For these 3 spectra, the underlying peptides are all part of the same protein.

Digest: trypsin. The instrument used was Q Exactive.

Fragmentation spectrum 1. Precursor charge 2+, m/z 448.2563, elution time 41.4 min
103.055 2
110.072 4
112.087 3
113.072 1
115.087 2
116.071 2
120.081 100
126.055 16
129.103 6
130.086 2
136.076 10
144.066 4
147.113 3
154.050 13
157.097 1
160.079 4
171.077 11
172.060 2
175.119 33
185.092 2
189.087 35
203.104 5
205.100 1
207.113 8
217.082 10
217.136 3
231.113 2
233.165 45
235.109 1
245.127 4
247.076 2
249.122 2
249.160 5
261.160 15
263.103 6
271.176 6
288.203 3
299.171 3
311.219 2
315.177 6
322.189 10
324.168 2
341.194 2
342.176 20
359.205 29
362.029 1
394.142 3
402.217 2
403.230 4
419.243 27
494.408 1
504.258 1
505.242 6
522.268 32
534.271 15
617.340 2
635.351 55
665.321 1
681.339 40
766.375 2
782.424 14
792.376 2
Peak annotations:
* 175.12 = y1+
* 359.21 = y3+
* 522.27 = y4+
* 635.35 = y5+
* 782.42 = y6+
* 261.16 = b2+
* 245.13 = y2-NH3+
* 341.19 = y3-H2O+
* 342.18 = y3-NH3+
* 504.26 = y4-H2O+
* 505.24 = y4-NH3+
* 617.34 = y5-H2O+
* 233.17 = a2+
* 157.10 = int(PS-CO)
* 185.09 = int(PS)
* 112.09 = imm(R-NH3)
* 120.08 = imm(F)
* 136.08 = imm(Y)
Likeliest peptide: LFIYPSR 98%

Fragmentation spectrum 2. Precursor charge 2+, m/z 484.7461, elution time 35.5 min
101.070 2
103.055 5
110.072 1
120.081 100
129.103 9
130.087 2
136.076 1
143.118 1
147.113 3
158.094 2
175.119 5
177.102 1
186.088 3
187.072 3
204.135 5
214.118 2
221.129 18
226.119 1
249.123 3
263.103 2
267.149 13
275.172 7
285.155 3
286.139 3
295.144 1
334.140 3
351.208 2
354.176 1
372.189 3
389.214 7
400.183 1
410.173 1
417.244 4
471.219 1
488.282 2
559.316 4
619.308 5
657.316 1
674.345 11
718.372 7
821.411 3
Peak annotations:
* 147.11 = y1+
* 204.14 = y2+
* 275.17 = y3+
* 389.21 = y4+
* 488.28 = y5+
* 559.32 = y6+
* 674.35 = y7+
* 821.41 = y8+
* 295.14 = b2+
* 410.17 = b3+
* 129.10 = y1-H2O+
* 130.09 = y1-NH3+
* 372.19 = y4-NH3+
* 657.32 = y7-NH3+
* 267.15 = a2+
* 158.09 = int(NA-CO)
* 186.09 = int(NA)
* 187.07 = int(DA)
* 214.12 = int(VN)
* 263.10 = int(FD)
* 285.16 = int(AVN)
* 286.14 = int(DAV)
* 334.14 = int(FDA)
* 400.18 = int(DAVN)
* 120.08 = imm(F)
Likeliest peptide: FFDAVNAGK 99%

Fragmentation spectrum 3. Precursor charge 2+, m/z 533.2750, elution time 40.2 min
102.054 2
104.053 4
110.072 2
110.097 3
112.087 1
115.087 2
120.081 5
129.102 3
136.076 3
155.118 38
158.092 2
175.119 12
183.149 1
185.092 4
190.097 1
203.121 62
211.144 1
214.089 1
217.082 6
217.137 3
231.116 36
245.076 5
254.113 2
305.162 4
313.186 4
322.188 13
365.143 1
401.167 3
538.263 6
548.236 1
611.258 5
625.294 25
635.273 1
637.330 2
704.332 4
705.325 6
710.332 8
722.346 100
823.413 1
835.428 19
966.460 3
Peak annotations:
* 175.12 = y1+
* 322.19 = y2+
* 538.26 = y4+
* 625.29 = y5+
* 722.35 = y6+
* 835.43 = y7+
* 231.12 = b2+
* 158.09 = y1-NH3+
* 305.16 = y2-NH3+
* 704.33 = y6-H2O+
* 705.33 = y6-NH3+
* 203.12 = a2+
* 183.15 = int(LP-CO)
* 185.09 = int(PS)
* 211.14 = int(LP)
* 217.08 = int(SE)
* 401.17 = int(PSSE)
* 548.24 = int(PSSEF)
* 102.05 = imm(E)
* 104.05 = imm(M)
* 112.09 = imm(R-NH3)
* 120.08 = imm(F)
Likeliest peptide: VMLPSSEFR 99%

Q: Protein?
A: Putative phosphate acyltransferase (plsC, S6A200, Treponema pedis).

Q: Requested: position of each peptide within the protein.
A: VMLPSSEFR (54-62), FFDAVNAGK (70-78), LFIYPSR (138-144).

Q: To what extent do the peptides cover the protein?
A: covered=25; length=301 residues; coverage=8%